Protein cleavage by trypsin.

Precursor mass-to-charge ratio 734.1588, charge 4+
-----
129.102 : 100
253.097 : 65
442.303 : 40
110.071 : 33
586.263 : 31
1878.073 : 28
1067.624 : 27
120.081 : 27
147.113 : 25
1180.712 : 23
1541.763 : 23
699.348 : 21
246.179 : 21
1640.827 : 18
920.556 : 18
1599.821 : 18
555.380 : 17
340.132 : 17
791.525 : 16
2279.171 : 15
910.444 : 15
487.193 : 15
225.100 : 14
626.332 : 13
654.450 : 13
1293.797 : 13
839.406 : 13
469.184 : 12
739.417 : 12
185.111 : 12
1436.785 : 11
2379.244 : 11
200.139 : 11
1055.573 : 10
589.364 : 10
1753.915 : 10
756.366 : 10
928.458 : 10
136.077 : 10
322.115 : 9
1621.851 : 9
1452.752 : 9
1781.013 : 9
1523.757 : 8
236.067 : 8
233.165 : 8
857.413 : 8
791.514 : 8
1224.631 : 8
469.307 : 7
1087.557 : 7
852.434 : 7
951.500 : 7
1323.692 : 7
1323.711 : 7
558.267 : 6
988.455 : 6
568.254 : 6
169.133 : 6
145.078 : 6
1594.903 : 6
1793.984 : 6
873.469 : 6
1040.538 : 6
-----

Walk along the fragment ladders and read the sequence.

Converting the precursor at m/z 734.1588 (4+) to neutral mass gives 2932.606 Da.

y ladder (C-terminus first), start = water + proton (19.018):
y1 147.113: +128.095 = K
y2 246.179: +99.066 = V
y4 442.303: +196.124 = a gap, perhaps P + V
y5 555.380: +113.077 = L/I
y6 654.450: +99.070 = V
y7 791.514: +137.064 = H
y8 920.556: +129.042 = E
y9 1067.624: +147.068 = F
y10 1180.712: +113.088 = L/I
y11 1293.797: +113.085 = L/I
y 1781.013: +487.216 = an unresolved gap
y 1878.073: +97.060 = P
Between the last y ion and the whole peptide (MH+): 1055.54 = an unresolved gap

Reading from the N-terminal end, the b series starts at a proton (1.007):
b2 253.097: +252.090 = a gap, perhaps D + H
b3 340.132: +87.035 = S
b4 487.193: +147.061 = F
b5 586.263: +99.070 = V
b6 699.348: +113.085 = L/I
b7 756.366: +57.018 = G
b8 857.413: +101.047 = T
b9 928.458: +71.045 = A
b 1541.763: +613.305 = an unresolved gap
b 1640.827: +99.064 = V
b 1753.915: +113.088 = L/I
b 2379.244: +625.329 = an unresolved gap

Across the two ladders, b 928.458 to the complement of y 1878.073: 128.09 = K
Across the two ladders, b 1541.763 to the complement of y 1781.013: 388.16 = an unresolved gap

Putting the steps together: [252.090 Da]SFVLGTAKP[388.16 Da]VLLFEHVL[196.124 Da]VK. This is not a full sequence. Mass does not tell L from I, so L stands for either.

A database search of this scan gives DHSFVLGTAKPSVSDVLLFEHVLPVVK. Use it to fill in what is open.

Gap 252.090 -> DH (252.086)
Gap 388.16 -> SVSD (388.159)
Gap 196.124 -> PV (196.121)
The whole peptide comes to 2932.606 Da, against 2932.606 measured.

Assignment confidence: confident
Assignments:
147.113: y1
246.179: y2
442.303: y4
555.380: y5
654.450: y6
791.514: y7
920.556: y8
1067.624: y9
1180.712: y10
1293.797: y11
1594.903: y14
1781.013: y16
1878.073: y17
253.097: b2
340.132: b3
487.193: b4
586.263: b5
699.348: b6
756.366: b7
857.413: b8
928.458: b9
1541.763: b15
1640.827: b16
1753.915: b17
2379.244: b22
129.102: y1-H2O
322.115: b3-H2O
469.184: b4-H2O
568.254: b5-H2O
839.406: b8-H2O
910.444: b9-H2O
1523.757: b15-H2O
225.100: a2
558.267: a5
200.139: int AK
110.071: imm(H)
120.081: imm(F)